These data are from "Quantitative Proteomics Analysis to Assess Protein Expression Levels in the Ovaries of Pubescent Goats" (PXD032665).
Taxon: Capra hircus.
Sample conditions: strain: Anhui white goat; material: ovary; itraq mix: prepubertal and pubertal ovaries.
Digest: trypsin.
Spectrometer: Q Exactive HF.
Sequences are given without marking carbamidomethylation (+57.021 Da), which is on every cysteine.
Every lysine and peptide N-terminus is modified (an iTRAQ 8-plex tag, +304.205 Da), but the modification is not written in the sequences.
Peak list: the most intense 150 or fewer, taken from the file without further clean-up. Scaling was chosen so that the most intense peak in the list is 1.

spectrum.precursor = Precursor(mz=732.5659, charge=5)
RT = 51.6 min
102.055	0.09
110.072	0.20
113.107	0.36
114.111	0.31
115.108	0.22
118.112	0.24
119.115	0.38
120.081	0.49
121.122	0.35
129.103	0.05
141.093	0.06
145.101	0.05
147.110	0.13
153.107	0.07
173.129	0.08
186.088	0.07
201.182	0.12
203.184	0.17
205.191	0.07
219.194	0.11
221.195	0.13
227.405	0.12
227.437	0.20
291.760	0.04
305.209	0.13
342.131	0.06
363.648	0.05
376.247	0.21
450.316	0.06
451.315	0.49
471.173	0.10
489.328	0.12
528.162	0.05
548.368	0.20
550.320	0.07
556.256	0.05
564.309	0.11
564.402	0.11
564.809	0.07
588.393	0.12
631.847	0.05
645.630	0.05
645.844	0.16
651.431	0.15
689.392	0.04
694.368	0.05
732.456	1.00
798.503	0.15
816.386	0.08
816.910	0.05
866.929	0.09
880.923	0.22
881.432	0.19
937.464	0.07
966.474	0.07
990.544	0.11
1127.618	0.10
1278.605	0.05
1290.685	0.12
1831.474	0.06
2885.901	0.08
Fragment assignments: no assignments
Shortlist: none found
Observed mass: 3657.793 Da